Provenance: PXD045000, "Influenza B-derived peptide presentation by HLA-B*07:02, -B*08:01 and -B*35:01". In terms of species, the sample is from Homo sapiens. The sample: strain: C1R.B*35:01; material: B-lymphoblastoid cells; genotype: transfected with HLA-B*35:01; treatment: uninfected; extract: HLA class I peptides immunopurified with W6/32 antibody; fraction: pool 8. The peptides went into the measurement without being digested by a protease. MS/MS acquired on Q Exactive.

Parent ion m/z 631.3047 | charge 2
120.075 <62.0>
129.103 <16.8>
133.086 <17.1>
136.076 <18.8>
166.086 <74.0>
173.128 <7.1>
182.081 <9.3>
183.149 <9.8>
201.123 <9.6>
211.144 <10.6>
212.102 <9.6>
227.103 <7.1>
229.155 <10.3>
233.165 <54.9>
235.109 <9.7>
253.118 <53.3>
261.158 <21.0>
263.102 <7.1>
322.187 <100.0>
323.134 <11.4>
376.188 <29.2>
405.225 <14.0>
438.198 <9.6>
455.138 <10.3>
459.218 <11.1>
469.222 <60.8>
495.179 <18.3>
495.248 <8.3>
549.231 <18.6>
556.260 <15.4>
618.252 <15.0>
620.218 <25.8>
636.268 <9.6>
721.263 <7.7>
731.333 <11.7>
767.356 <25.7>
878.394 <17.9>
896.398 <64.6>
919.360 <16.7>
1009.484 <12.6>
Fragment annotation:
166.086,y1
896.398,b8
253.118,y2
767.356,b7
549.231,b5-H2O
878.394,b8-H2O
556.260,int(PESLE)
1009.484,b9
323.134,b3-H2O
235.109,y2-H2O
438.198,b4
636.268,b6-H2O
495.248,y4
227.103,b2
Proposed sequence: EPNPESLELSF, 99%
PTMs: none
Theoretical neutral mass: 1260.5874 Da
Intensity explained: 37%
Bonds covered: 6 of 10
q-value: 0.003
Neutral mass: 1260.595 Da
Order not shown by the fragments: E1-P2, N3-P4, E5-L7